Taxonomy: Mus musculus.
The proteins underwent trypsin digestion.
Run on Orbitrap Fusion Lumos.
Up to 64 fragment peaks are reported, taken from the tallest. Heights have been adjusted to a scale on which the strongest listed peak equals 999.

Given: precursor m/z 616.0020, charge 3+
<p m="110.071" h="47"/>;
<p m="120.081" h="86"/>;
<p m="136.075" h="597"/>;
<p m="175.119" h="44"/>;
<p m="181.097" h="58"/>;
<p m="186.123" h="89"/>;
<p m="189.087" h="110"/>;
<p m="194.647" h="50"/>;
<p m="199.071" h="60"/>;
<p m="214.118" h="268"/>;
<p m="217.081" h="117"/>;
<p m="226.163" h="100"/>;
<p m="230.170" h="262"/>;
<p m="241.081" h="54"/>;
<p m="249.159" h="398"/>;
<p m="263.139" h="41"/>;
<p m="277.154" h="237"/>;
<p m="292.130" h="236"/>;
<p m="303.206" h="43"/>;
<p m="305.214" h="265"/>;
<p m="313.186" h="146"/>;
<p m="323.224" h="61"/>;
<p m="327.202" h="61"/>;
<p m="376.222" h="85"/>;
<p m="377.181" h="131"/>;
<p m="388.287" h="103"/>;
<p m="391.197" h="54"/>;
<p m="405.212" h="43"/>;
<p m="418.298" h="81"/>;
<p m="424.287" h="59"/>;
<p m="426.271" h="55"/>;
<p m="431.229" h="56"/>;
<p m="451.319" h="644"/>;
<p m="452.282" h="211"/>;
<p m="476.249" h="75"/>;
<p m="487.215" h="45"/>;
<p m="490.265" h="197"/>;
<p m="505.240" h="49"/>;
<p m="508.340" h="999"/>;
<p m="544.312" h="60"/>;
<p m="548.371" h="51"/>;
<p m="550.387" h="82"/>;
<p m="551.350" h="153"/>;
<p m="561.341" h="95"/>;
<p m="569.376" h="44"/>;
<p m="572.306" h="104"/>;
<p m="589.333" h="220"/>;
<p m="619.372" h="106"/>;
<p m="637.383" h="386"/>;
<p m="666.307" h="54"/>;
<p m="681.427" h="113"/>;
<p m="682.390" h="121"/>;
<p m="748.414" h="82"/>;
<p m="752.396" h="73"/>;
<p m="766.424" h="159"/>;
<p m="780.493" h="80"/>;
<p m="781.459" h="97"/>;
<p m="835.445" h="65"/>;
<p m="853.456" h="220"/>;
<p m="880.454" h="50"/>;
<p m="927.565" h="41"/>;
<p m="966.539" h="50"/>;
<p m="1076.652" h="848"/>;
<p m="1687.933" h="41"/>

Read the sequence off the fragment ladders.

Precursor: m/z 616.0020; charge: 3+; neutral mass: 1844.984 Da.

y ladder (C-terminus first), start = water + proton (19.018):
y1 451.319: +432.301 = K(+304.21)
y2 508.340: +57.021 = G
y3 637.383: +129.043 = E
y4 766.424: +129.041 = E
y5 853.456: +87.032 = S
y6 966.539: +113.083 = L/I
Subtracting the last y ion from MH+: 879.45 = a gap of unknown composition

Starting from a proton (1.007), the b series reads from the N-terminus:
b2 277.154: +276.147 = possibly L/I + Y (order not shown)
b3 376.222: +99.068 = V
b4 490.265: +114.043 = N
b5 589.333: +99.068 = V
b6 752.396: +163.063 = Y
b7 880.454: +128.058 = Q

Together the steps give [276.147 Da]VNVYQLSEEGK(tmtpro), with each open stretch written as its mass. Mass does not tell L from I, so L stands for either.

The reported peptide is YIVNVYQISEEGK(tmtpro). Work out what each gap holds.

276.147: YI, 276.147 by calculation
The whole peptide comes to 1844.984 Da, against 1844.984 measured.

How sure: 0.99
Fragment ions: 136.075: immonium Y | 186.123: internal VN-CO | 189.087: internal SE-CO | 199.071: internal SE-H2O | 214.118: internal VN | 217.081: internal SE | 226.163: y(1)^2 | 249.159: a(2) | 263.139: internal VY | 277.154: b(2) | 292.130: internal YQ | 305.214: tag ion | 313.186: internal VNV | 327.202: internal IVN | 376.222: b(3) | 377.181: internal NVY | 391.197: internal VYQ | 405.212: internal YQI | 426.271: internal IVNV | 451.319: y(1) | 476.249: internal VNVY | 490.265: b(4) | 505.240: internal NVYQ | 508.340: y(2) | 561.341: a(5) | 572.306: b(5)-NH3 | 589.333: b(5) | 619.372: y(3)-H2O | 637.383: y(3) | 748.414: y(4)-H2O | 752.396: b(6) | 766.424: y(4) | 835.445: y(5)-H2O | 853.456: y(5) | 880.454: b(7) | 966.539: y(6)